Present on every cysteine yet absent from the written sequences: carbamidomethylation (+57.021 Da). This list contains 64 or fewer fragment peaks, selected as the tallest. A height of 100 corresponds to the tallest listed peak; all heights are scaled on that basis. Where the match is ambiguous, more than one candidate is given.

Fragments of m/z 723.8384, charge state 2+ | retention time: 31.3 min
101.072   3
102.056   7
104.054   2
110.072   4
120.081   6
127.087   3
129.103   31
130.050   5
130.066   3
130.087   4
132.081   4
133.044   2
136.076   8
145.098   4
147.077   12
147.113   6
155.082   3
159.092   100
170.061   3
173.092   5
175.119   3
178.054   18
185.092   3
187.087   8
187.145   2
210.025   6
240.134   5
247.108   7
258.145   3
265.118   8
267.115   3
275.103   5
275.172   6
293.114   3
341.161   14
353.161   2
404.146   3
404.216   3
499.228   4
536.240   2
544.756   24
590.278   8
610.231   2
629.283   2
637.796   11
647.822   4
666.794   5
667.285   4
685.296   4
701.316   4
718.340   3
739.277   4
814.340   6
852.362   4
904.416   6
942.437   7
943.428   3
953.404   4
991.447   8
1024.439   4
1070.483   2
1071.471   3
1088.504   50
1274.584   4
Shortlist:
1. ATWPSWQGEEKQ - confident
Mods: none
Elemental formula: C65H91N17O21
Error: +3.2 ppm
Source protein: Unconventional myosin-Ie (MYO1E, Q12965)
Protein's organism: Homo sapiens
Order taken from the database: A1-T2, G8-E9
What each peak is: 101.072 imm(Q); 102.056 imm(E); 130.050 y1-NH3+; 145.098 a2+; 147.077 y1+; 155.082 b2-H2O+; 159.092 imm(W); 173.092 b2+; 185.092 internal-PS; 258.145 y2-NH3+; 275.172 y2+; 341.161 b3-H2O+; 404.216 y3+; 499.228 internal-PSWQ; 536.240 y9-NH3++; 544.756 y9++; 590.278 y5+; 629.283 y10-NH3++; 637.796 y10++; 685.296 internal-PSWQGE; 701.316 y6-NH3+; 718.340 y6+; 904.416 y7+; 991.447 y8+; 1070.483 y9-H2O+; 1071.471 y9-NH3+; 1088.504 y9+; 1274.584 y10+

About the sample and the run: Organism of origin: Homo sapiens. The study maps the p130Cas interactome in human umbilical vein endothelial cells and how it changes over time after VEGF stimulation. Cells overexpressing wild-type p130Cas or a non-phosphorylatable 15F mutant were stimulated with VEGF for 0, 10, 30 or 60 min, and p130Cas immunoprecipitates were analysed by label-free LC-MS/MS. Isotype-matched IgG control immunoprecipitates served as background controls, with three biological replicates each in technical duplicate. Experimental condition: strain: HUVEC; material: endothelial cell lysate immunoprecipitate; treatment: VEGF; time: 60 min; extract: control IP (mouse IgG); method: nanoLC-MS/MS Q Exactive, label-free DDA. Fragmentation by HCD.